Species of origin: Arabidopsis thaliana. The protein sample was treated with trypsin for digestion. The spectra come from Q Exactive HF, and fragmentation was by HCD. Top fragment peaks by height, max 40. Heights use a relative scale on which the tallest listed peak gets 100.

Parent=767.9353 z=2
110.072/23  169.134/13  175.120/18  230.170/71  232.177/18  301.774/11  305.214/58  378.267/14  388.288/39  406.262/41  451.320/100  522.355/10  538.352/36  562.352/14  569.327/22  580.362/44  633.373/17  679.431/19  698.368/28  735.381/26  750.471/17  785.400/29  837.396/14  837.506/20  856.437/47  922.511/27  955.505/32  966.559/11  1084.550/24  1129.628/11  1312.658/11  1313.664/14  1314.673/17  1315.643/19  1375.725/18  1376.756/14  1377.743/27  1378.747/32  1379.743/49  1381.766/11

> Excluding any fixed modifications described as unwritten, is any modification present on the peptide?
Yes. On the peptide: a TMTpro tag on the N-terminus and a TMTpro tag on K8.

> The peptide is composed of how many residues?
The peptide is 8 residues long.

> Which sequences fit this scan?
{"[TMTpro]-TYESAVEK[TMTpro]": 0.99}

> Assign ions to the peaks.
m/z 451.320: y1
m/z 580.362: y2
m/z 679.431: y3
m/z 750.471: y4
m/z 837.506: y5
m/z 406.262: b1
m/z 569.327: b2
m/z 698.368: b3
m/z 785.400: b4
m/z 856.437: b5
m/z 955.505: b6
m/z 1084.550: b7
m/z 562.352: y2-H2O
m/z 378.267: a1
m/z 305.214: cleaved tag